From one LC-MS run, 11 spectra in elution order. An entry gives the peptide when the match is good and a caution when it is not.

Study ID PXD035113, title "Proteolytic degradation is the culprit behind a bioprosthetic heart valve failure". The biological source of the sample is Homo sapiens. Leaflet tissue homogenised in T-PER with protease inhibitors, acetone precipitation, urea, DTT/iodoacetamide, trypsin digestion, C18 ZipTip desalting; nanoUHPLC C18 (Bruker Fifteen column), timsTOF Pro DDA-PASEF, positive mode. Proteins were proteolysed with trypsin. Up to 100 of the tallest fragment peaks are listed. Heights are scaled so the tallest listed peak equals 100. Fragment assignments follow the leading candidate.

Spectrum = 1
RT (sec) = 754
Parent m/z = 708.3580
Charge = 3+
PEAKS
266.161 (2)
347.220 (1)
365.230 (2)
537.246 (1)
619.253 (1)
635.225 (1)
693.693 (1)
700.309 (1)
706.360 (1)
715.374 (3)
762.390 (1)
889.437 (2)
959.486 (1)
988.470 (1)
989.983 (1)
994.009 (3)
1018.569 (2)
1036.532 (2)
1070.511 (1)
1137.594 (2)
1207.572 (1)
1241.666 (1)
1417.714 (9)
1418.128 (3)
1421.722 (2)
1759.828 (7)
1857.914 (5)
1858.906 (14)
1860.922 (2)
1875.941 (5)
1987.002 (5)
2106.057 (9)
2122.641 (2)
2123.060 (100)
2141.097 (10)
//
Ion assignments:
| m/z | ion |
|---|---|
| 266.16 | b2 |
| 347.22 | b3-H2O |
| 365.23 | b3 |
| 1036.53 | y10-NH3 |
| 1070.51 | b9 |
| 1207.57 | b10 |
| 1759.83 | b16-NH3 |
| 1857.91 | y17 |
| 1858.91 | b17-NH3 |
| 1875.94 | b17 |
| 2123.06 | parent |
Candidate: HKVYAC(+57.02)EVT(-18.01)HQGLSSPVTK 15%; HKVYAC(+57.02)E(-18.01)VTHQGLSSPVTK 15%
The doubt is over which residue is modified.

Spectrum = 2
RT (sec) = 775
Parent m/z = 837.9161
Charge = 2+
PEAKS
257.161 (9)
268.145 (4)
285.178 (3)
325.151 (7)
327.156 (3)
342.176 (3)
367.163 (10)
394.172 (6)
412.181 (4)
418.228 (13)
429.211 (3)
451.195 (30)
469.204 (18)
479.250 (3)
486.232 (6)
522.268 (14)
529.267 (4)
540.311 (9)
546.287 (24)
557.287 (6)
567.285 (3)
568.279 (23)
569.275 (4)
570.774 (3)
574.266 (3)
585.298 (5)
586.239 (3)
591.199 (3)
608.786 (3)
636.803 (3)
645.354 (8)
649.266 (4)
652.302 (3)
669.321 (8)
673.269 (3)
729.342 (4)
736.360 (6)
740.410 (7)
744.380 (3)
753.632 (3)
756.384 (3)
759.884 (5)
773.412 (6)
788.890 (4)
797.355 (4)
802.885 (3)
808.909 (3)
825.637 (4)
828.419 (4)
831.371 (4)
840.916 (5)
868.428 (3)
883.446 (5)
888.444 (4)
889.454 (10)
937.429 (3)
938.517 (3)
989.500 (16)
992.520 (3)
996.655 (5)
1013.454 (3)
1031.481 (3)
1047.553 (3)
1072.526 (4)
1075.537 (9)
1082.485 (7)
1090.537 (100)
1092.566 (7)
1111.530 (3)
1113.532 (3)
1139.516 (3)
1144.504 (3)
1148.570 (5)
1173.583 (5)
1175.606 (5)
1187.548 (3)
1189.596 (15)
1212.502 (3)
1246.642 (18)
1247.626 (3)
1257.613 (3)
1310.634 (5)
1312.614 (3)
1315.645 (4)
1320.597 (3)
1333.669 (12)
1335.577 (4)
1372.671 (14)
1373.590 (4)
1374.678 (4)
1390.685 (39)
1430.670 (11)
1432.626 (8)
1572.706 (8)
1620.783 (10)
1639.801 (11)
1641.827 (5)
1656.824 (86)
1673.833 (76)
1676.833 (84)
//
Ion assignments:
| m/z | ion |
|---|---|
| 257.16 | a2 |
| 325.15 | b3-NH3 |
| 342.18 | b3 |
| 412.18 | b4-NH3 |
| 418.23 | y4 |
| 429.21 | b4 |
| 469.20 | b5-NH3 |
| 486.23 | b5 |
| 529.27 | y5-NH3 |
| 546.29 | y5 |
| 567.29 | b6-H2O |
| 568.28 | b6-NH3 |
| 585.30 | b6 |
| 645.35 | y6 |
| 669.32 | b7-NH3 |
| 736.36 | y15-H2O^2+ |
| 756.38 | y7-NH3 |
| 773.41 | y7 |
| 888.44 | y8 |
| 989.50 | y9 |
| 1013.45 | b10-NH3 |
| 1072.53 | y10-H2O |
| 1090.54 | y10 |
| 1111.53 | b11-H2O |
| 1189.60 | y11 |
| 1246.64 | y12 |
| 1257.61 | b12 |
| 1310.63 | b13-H2O |
| 1315.65 | y13-H2O |
| 1333.67 | y13 |
| 1372.67 | y14-H2O |
| 1390.69 | y14 |
Candidate: (+57.02)-QVGSGVTTDQVQAEAK 30%

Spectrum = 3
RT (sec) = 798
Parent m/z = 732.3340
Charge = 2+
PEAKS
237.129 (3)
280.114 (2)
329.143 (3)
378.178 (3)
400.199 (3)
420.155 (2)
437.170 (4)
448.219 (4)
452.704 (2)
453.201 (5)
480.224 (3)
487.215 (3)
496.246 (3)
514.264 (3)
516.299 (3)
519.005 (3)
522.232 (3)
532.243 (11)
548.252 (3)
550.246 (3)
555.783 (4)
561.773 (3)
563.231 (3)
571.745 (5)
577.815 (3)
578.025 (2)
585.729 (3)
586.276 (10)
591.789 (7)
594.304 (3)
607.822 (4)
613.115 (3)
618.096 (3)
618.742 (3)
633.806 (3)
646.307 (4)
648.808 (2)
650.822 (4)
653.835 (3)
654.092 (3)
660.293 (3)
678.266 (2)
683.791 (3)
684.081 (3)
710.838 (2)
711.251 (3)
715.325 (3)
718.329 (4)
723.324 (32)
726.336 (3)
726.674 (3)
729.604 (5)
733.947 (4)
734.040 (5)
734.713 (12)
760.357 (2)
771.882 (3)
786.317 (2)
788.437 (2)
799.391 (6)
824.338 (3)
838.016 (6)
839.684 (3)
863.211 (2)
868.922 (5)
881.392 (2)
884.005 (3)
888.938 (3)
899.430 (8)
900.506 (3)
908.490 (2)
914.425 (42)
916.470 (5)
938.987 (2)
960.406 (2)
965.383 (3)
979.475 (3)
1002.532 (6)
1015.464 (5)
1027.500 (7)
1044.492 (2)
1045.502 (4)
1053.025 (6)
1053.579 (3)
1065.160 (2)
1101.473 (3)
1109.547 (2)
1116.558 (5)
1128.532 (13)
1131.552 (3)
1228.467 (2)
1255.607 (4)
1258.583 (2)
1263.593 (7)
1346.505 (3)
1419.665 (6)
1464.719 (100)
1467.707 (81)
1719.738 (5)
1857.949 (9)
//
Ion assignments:
| m/z | ion |
|---|---|
| 329.14 | internal N(+0.98)NV |
| 378.18 | y3 |
| 400.20 | y7^2+ |
| 437.17 | b4 |
| 532.24 | b5-H2O |
| 550.25 | b5 |
| 586.28 | y5 |
| 646.31 | y11^2+ |
| 723.32 | parent-H2O^2+ |
| 799.39 | y7 |
| 914.43 | y8 |
| 1015.46 | b9 |
| 1027.50 | y9 |
| 1128.53 | y10 |
Candidate: GDYTLN(+0.98)NVHAC(+57.02)AK 99%

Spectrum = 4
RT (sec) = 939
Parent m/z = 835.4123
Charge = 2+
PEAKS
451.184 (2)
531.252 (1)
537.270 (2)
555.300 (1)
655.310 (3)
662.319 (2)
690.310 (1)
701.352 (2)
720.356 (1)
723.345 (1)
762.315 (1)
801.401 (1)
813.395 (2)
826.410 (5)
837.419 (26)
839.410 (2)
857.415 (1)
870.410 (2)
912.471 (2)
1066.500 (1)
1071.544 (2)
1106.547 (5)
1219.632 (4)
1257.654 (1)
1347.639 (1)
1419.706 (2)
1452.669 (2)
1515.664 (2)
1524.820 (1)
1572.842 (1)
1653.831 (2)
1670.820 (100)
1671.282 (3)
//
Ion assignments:
| m/z | ion |
|---|---|
| 451.18 | b4 |
| 701.35 | y12-H2O^2+ |
| 813.40 | y7 |
| 826.41 | parent-H2O^2+ |
| 839.41 | b7-H2O |
| 857.42 | b7 |
| 912.47 | y8 |
| 1106.55 | y9 |
| 1219.63 | y10 |
| 1347.64 | b11-H2O |
| 1419.71 | y12 |
| 1452.67 | b12 |
Candidate: YSAELH(+57.02)VAHWNSAK 40%

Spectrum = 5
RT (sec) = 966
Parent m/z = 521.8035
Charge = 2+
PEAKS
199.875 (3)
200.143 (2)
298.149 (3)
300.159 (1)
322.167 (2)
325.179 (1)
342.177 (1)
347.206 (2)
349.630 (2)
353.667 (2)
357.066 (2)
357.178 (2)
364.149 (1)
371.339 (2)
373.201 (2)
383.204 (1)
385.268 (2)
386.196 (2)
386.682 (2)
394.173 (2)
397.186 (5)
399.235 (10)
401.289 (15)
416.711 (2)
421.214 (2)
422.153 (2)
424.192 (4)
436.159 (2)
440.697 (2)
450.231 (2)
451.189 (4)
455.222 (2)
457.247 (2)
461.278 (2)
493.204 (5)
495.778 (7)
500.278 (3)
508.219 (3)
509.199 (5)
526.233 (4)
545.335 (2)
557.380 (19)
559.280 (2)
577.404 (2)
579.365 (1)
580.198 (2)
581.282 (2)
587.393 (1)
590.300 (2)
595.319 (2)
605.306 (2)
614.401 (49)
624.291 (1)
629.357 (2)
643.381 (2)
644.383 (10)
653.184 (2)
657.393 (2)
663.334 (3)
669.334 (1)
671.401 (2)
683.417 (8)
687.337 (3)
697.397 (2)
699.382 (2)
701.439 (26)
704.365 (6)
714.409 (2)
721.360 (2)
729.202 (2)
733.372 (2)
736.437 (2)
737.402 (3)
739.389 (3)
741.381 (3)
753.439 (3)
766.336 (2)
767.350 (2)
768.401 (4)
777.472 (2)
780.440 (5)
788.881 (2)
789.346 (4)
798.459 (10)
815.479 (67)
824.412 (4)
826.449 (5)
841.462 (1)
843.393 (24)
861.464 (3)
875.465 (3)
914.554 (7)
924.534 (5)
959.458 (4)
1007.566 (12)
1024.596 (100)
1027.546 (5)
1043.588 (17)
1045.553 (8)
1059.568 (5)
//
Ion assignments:
| m/z | ion |
|---|---|
| 200.14 | a2 |
| 342.18 | b3 |
| 399.24 | y8-H2O^2+ |
| 401.29 | y3 |
| 526.23 | b6-NH3 |
| 557.38 | y5 |
| 614.40 | y6 |
| 683.42 | y7-H2O |
| 701.44 | y7 |
| 737.40 | b8-H2O |
| 798.46 | y8-NH3 |
| 815.48 | y8 |
| 914.55 | y9 |
Candidate: QVNSGGVLLR 99%

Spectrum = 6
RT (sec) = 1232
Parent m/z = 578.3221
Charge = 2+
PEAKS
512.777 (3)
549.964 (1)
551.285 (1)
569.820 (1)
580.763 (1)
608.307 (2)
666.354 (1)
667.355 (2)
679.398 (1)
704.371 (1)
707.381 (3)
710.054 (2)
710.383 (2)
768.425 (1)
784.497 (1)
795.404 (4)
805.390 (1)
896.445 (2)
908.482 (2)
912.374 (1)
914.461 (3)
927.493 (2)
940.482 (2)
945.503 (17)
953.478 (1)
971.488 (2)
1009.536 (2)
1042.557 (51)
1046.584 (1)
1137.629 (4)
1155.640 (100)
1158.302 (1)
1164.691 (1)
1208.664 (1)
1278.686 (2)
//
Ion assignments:
| m/z | ion |
|---|---|
| 512.78 | y9-H2O^2+ |
| 666.35 | b6 |
| 795.40 | b7 |
| 908.48 | b8 |
| 927.49 | y8-H2O |
| 945.50 | y8 |
| 1009.54 | b9 |
| 1042.56 | y9 |
| 1155.64 | parent |
Candidate: LPPSRDELTK 99%

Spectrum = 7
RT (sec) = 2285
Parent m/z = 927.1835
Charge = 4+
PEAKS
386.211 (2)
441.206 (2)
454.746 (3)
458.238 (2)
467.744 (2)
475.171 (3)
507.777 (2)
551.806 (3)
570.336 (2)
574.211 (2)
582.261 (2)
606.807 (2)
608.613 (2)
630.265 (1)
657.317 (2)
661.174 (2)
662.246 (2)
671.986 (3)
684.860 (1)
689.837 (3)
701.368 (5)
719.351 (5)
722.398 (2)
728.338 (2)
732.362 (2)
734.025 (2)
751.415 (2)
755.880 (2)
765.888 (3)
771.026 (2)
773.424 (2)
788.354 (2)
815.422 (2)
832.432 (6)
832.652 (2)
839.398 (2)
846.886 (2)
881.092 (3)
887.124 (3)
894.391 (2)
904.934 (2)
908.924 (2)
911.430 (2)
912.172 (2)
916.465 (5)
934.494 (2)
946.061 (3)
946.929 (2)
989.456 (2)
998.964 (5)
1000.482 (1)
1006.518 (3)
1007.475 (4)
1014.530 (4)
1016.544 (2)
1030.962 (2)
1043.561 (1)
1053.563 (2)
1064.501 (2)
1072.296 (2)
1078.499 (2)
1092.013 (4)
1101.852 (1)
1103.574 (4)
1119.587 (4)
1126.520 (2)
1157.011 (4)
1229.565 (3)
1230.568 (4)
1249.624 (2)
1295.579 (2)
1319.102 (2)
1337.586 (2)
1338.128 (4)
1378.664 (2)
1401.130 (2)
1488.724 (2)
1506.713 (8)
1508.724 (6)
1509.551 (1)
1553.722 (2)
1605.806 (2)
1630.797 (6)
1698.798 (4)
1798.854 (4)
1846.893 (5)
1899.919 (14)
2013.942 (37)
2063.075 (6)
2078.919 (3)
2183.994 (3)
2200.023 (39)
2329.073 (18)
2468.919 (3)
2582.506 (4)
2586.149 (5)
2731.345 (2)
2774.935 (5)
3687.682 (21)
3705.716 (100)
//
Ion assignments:
| m/z | ion |
|---|---|
| 386.21 | y3 |
| 458.24 | b8-H2O^2+ |
| 507.78 | b9-H2O^2+ |
| 570.34 | y5 |
| 574.21 | internal EEEW |
| 671.99 | y18^3+ |
| 719.35 | b6 |
| 734.03 | y19^3+ |
| 832.43 | b7 |
| 846.89 | b14^2+ |
| 998.96 | y18-NH3^2+ |
| 1007.48 | y18^2+ |
| 1014.53 | b9-H2O |
| 1092.01 | y19-NH3^2+ |
| 1119.59 | b10 |
| 1229.57 | y21^2+ |
| 1337.59 | y23^2+ |
| 1506.71 | b13 |
| 1630.80 | y14 |
| 1798.85 | y16 |
| 1899.92 | y17 |
| 2013.94 | y18 |
| 2200.02 | y19 |
| 2329.07 | y20 |
| 3705.72 | parent |
Candidate: YFAHSILTVSEEEWNTGQ(-17.03)TYTC(+57.02)VVAHEALPNR 35%

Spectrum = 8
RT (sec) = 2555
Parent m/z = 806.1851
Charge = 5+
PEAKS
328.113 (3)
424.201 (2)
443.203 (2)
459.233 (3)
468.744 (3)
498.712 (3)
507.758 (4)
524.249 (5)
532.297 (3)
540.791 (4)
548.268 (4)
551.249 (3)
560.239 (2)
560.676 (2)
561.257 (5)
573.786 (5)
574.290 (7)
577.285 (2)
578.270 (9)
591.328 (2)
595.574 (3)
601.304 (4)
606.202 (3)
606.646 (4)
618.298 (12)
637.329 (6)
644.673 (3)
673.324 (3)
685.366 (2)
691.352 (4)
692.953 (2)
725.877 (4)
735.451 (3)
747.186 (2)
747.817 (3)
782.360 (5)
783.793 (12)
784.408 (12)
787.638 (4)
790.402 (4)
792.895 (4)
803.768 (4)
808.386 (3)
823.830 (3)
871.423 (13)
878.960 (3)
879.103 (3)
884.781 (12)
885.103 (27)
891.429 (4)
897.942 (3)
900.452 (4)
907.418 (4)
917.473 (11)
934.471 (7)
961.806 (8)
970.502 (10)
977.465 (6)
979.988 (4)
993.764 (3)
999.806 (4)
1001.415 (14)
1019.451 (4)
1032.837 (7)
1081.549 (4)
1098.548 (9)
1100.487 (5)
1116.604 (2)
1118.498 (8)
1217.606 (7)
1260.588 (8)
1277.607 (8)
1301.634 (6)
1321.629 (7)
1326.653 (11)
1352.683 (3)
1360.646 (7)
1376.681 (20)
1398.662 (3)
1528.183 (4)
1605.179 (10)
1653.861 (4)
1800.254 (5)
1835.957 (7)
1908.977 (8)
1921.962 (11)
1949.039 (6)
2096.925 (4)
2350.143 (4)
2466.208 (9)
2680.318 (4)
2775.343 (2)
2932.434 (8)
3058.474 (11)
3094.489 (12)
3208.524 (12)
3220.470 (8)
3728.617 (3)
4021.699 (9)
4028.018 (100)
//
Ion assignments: -
Candidate: no peptide assigned

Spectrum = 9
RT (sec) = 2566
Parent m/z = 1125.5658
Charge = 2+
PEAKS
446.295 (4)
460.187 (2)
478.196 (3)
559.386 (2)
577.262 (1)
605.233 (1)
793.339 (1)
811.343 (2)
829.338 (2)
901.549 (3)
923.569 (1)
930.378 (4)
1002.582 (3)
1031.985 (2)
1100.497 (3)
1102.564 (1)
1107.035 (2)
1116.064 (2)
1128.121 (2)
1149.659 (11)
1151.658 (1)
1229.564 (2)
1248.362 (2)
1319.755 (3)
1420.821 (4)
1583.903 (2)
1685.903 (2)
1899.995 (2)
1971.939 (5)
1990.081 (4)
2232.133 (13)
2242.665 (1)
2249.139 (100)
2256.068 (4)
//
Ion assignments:
| m/z | ion |
|---|---|
| 446.30 | y4 |
| 460.19 | b5-H2O |
| 478.20 | b5 |
| 559.39 | y5 |
| 811.34 | b8-H2O |
| 829.34 | b8 |
| 901.55 | y8 |
| 930.38 | b9 |
| 1002.58 | y9 |
| 1100.50 | b11 |
| 1116.06 | parent-H2O^2+ |
| 1149.66 | y10 |
| 1229.56 | b12-H2O |
| 1319.76 | y12 |
| 1420.82 | y13 |
| 1971.94 | b19-H2O |
| 2249.14 | parent |
Candidate: STAAM(+15.99)STYTGIFTDQVLSVLK selected as M+1 90%

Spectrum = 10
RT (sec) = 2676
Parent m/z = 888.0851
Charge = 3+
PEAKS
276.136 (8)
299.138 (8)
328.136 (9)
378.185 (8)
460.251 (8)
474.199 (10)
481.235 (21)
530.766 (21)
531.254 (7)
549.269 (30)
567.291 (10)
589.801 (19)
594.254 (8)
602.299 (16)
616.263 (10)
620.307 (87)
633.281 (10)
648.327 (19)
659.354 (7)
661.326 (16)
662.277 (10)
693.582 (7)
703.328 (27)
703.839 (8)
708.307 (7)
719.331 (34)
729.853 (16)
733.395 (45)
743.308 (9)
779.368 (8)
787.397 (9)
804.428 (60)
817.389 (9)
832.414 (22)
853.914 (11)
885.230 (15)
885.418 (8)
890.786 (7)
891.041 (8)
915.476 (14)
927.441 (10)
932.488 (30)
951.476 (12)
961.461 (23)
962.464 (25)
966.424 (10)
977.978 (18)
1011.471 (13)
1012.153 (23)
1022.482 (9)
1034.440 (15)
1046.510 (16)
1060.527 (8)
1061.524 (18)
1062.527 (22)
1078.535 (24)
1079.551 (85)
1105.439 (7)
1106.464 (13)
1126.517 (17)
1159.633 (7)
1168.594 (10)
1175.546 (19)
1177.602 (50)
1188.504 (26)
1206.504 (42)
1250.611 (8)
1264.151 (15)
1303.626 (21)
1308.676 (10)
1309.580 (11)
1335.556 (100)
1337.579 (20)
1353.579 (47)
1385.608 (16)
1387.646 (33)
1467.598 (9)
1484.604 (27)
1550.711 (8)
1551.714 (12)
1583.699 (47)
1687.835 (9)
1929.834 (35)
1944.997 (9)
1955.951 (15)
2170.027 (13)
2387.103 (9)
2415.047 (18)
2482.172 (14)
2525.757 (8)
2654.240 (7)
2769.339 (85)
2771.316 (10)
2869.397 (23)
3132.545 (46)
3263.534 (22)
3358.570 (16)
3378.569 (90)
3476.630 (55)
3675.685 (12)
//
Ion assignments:
| m/z | ion |
|---|---|
| 299.14 | a2 |
| 378.19 | internal FMV |
| 474.20 | internal AQYQ(-17.03) |
| 531.25 | y4-H2O |
| 549.27 | y4 |
| 620.31 | y5 |
| 733.40 | y6 |
| 787.40 | y7-NH3 |
| 804.43 | y7 |
| 932.49 | y8 |
| 1034.44 | b10 |
| 1062.53 | y9-NH3 |
| 1079.55 | y9 |
| 1105.44 | b11 |
| 1188.50 | b12-H2O |
| 1206.50 | b12 |
| 1335.56 | b13-H2O |
| 1353.58 | b13 |
| 1467.60 | b14-NH3 |
| 1484.60 | b14 |
| 1583.70 | b15 |
| 1929.83 | b18 |
| 2387.10 | b22-H2O |
| 2482.17 | y23-NH3 |
Candidate: YYGGGYGSTQATFMVFQALAQYQ(-17.03)K 20%; YYGGGYGSTQATFMVFQALAQ(-17.03)YQK 20%
The doubt is over which residue is modified.

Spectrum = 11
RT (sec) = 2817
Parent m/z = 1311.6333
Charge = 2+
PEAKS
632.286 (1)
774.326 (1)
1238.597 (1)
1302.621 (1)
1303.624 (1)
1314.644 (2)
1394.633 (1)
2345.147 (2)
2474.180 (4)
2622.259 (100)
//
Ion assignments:
| m/z | ion |
|---|---|
| 632.29 | b6 |
| 774.33 | y7 |
| 1302.62 | parent-H2O^2+ |
| 1394.63 | y12 |
| 2622.26 | parent |
Candidate: STQDTVIALDALSAYWIASHTTEE 60%